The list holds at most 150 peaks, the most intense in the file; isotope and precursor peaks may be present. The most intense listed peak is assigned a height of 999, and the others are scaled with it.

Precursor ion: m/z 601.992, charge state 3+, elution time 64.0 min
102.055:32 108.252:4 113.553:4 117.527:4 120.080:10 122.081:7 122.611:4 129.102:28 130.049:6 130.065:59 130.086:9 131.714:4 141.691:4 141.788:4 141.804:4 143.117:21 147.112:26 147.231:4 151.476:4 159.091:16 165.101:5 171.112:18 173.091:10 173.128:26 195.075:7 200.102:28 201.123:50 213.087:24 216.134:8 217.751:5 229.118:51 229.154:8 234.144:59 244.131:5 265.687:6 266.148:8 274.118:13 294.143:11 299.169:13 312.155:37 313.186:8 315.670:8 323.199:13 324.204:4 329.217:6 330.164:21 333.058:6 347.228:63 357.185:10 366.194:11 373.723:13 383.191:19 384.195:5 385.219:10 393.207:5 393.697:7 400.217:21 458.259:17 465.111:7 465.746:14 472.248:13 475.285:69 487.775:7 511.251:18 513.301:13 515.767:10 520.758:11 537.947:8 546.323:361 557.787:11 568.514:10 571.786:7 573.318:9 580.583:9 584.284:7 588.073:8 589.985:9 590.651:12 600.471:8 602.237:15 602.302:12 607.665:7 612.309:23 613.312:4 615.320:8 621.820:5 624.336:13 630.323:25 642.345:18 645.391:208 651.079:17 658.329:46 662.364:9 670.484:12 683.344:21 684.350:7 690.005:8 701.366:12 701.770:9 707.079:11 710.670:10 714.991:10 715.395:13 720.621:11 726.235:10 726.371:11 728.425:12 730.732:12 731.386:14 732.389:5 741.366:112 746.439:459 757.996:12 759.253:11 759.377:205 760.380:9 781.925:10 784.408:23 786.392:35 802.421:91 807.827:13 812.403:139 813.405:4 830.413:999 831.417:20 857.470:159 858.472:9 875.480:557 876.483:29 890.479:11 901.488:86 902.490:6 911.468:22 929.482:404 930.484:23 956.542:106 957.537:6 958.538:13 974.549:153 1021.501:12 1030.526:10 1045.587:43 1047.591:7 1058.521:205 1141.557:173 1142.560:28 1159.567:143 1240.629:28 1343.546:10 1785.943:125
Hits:
1) DLRSWTAVETVAQISK 0.99
Mods: none; Theoretical neutral mass: 1802.9527 Da; Intensity explained: 84%; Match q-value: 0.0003; Precursor neutral mass: 1802.954 Da; Residues the ladder does not order: D1-L2
What each peak is: 102.06 [imm(E)]; 129.10 [y1-H2O]; 130.09 [y1-NH3]; 143.12 [int AV-CO]; 147.11 [y1]; 159.09 [imm(W)]; 171.11 [int AV]; 173.09 [int TA]; 200.10 [int AQ]; 201.12 [a2]; 216.13 [y2-H2O]; 229.12 [b2]; 234.14 [y2]; 274.12 [int SW]; 299.17 [int VAQ]; 312.16 [int VET-H2O]; 313.19 [int AQI]; 323.20 [y6++]; 329.22 [y3-H2O]; 330.16 [int VET]; 347.23 [y3]; 373.72 [y7++]; 385.22 [b3]; 400.22 [int TVAQ]; 458.26 [y4-NH3]; 472.25 [b4]; 475.29 [y4]; 487.78 [y9++]; 520.76 [b9-H2O++]; 546.32 [y5]; 645.39 [y6]; 658.33 [b5]; 701.37 [y13-H2O++]; 728.43 [y7-H2O]; 731.39 [a6]; 732.39 [a6 iso1]; 741.37 [b6-H2O]; 746.44 [y7]; 759.38 [b6]; 760.38 [b6 iso1]; 802.42 [a7]; 812.40 [b7-H2O]; 813.41 [b7-H2O iso1]; 830.41 [b7]; 831.42 [b7 iso1]; 857.47 [y8-H2O]; 858.47 [y8-H2O iso1]; 875.48 [y8]; 876.48 [y8 iso1]; 901.49 [a8]; 902.49 [a8 iso1]; 911.47 [b8-H2O]; 929.48 [b8]; 930.48 [b8 iso1]; 956.54 [y9-H2O]; 957.54 [y9-H2O iso1]; 974.55 [y9]; 1030.53 [a9]; 1045.59 [y10]; 1058.52 [b9]; 1141.56 [b10-H2O]; 1142.56 [b10-H2O iso1]; 1159.57 [b10]; 1240.63 [b11-H2O]

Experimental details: The analysed material came from Bos taurus. Digestion enzyme: none used.